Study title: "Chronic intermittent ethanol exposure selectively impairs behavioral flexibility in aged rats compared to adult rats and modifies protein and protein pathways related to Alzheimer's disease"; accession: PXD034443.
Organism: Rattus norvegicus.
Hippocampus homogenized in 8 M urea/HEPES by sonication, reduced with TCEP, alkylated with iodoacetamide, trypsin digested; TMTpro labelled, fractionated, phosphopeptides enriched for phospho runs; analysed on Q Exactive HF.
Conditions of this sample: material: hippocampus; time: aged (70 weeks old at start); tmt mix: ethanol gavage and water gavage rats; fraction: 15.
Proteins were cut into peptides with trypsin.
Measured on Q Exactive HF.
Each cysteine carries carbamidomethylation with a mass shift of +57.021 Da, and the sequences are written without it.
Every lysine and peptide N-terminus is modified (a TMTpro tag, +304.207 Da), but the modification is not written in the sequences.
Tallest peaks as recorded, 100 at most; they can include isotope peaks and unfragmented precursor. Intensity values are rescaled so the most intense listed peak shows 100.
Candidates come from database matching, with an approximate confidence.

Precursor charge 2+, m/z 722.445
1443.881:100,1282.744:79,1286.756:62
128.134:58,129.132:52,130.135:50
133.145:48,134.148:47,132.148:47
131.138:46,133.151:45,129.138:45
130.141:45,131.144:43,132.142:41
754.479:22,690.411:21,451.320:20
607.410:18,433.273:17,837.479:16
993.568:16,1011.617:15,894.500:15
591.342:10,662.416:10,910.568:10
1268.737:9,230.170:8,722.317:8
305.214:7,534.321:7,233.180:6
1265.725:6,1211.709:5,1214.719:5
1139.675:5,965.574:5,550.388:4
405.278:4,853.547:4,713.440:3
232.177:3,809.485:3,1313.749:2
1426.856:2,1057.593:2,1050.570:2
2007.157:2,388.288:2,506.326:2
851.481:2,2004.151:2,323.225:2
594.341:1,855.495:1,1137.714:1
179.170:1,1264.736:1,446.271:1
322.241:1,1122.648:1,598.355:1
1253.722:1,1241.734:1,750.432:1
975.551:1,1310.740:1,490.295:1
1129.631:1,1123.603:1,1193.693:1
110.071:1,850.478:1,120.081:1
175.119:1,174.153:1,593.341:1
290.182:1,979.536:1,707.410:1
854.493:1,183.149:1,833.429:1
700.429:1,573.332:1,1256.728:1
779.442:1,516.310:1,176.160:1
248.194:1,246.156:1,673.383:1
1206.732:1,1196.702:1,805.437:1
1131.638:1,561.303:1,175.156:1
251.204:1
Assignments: y1 451.32; y2 550.39; y3 607.41; y4 754.48; y5 853.55; y6 910.57; y7 1011.62; b1 433.27; b2 534.32; b3 591.34; b4 690.41; b5 837.48; b6 894.50; b7 993.57; b2-H2O 516.31; b3-H2O 573.33; b4-NH3 673.38; b7-H2O 975.55; a1 405.28; a2 506.33; a4 662.42; a5 809.49; a7 965.57; precursor-H2O++ 713.44; precursor 1443.88; imm(F) 120.08; whole tag 305.21; reporter 128.13; reporter 129.13; reporter 129.14; reporter 130.14; reporter 130.14; reporter 131.14; reporter 131.14; reporter 132.14; reporter 132.15; reporter 133.15; reporter 133.15; reporter 134.15
Shortlist:
#1 QTGVFGVK: very strong
PTMs: only the fixed ones
Chemical formula: C54[13C]14H112N12[15N]4O17
Explained intensity: 78%
Neutral mass: 1442.875 Da